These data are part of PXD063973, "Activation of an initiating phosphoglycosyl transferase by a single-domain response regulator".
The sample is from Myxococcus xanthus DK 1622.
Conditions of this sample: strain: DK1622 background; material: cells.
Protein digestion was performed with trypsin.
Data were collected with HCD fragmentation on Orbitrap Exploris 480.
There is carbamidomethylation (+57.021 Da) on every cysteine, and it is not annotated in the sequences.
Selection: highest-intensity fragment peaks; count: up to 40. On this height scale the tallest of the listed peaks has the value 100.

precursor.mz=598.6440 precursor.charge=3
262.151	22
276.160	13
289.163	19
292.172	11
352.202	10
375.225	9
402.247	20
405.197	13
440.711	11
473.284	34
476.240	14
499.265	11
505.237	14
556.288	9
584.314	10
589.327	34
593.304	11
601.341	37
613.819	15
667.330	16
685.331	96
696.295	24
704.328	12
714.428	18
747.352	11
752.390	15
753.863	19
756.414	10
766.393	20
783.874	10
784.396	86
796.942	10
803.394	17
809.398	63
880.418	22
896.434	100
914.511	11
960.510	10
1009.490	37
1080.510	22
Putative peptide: EAHSAAELAEAIQALGGR (99%)
Chemical formula: C75H124N24O27 | Theoretical neutral mass: 1792.9068 Da | Explained intensity: 27% | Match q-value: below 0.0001 | Source protein: N5-carboxyaminoimidazole ribonucleotide synthase (purK, Q1D9C0) | Protein positions: 127-144 | Neutral mass: 1792.910 Da
Peak labels:
y3	289.163
y4	402.247
b8^2+	405.197
b9^2+	440.711
y5	473.284
b10^2+	505.237
y6-17	584.314
y6	601.341
b7	696.295
y7	714.428
b9	880.418
y9	914.511
b11	1080.510